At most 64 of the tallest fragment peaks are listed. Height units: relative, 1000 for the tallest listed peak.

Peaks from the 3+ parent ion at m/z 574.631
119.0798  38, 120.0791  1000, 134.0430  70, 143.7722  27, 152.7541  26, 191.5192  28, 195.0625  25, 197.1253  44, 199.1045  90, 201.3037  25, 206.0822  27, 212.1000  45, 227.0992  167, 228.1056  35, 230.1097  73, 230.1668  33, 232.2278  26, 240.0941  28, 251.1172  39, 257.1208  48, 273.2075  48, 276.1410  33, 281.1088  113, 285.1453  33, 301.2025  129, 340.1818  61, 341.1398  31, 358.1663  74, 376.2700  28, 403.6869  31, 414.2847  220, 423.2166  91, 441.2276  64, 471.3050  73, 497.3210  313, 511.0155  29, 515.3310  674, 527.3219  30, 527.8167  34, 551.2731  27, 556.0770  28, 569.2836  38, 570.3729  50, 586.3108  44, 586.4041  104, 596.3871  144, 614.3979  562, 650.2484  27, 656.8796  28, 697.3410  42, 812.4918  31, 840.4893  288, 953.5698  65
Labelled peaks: 134.0430 y1+ +D | 281.1088 y2+ +F | 301.2025 b1+ +[TMT6plex]-A | 414.2847 b2+ +L | 515.3310 b3+ +T | 614.3979 b4+ +V | 840.4893 b6+ +PE | 953.5698 b7+ +L | 650.2484 y5-H2O+ | 497.3210 b3-H2O+ | 596.3871 b4-H2O+ | 273.2075 a1+ | 586.4041 a4+ | 812.4918 a6+ | 197.1253 internal VP | 199.1045 internal PE-CO | 212.1000 internal TQ-H2O | 227.0992 internal PE | 230.1097 internal TQ | 257.1208 internal QQ | 340.1818 internal PEL | 358.1663 internal TQQ | 441.2276 internal PELT | 569.2836 internal PELTQ | 697.3410 internal PELTQQ | 120.0791 F immonium | 230.1668 whole tag
Shortlist:
* [TMT6plex]-ALTVPELTQQMFD (99%)
Mods: a TMT 6/10/11-plex tag on the N-terminus; Molecular formula: C74[13C]4H125N16[15N]O24S; Monoisotopic mass: 1720.8909 Da; Intensity explained: 83%; Bonds covered: 8 of 12

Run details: Source species: Mus musculus. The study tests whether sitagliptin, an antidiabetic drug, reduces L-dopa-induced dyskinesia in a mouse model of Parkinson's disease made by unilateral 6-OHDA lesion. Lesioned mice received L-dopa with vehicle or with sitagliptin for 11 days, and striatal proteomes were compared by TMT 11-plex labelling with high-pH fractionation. Recorded for this sample: run type: fraction series; material: striatum; mixed conditions: vehicle + L-dopa and sitagliptin + L-dopa; fraction: fraction 01. The peptides come from proteins digested with trypsin. Spectra were recorded on Orbitrap Exploris 240 using HCD fragmentation.